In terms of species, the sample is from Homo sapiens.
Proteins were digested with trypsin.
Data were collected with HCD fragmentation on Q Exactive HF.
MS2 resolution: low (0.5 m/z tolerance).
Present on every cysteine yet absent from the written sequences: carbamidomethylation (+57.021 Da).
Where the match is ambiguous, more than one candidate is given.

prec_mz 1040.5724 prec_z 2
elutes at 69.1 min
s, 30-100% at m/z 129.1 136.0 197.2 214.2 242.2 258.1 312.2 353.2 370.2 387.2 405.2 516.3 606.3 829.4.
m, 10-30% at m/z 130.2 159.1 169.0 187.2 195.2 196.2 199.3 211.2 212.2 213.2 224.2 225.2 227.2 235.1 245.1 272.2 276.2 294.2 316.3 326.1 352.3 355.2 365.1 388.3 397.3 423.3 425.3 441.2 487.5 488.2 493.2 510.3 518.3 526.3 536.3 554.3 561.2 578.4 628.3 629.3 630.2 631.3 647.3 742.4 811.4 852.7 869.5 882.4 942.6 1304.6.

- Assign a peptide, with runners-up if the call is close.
  QLQYLLQNHLPTLLEEK (confidence 99%)

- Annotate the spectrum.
  276.2 = y2 | 405.2 = y3 | 518.3 = y4 | 631.3 = y5 | 829.4 = y7 | 942.6 = y8 | 242.2 = b2 | 370.2 = b3 | 129.1 = y1-H2O | 387.2 = y3-H2O | 224.2 = b2-H2O | 353.2 = b3-NH3 | 516.3 = b4-NH3 | 628.3 = b5-H2O | 629.3 = b5-NH3 | 742.4 = b6-NH3 | 869.5 = b7-H2O | 214.2 = a2 | 136.0 = immonium Y

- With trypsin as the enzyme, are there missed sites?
  No missed sites.

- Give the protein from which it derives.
  Kinesin-like protein KIF16B (KIF16B, Q96L93), residues 908 to 924.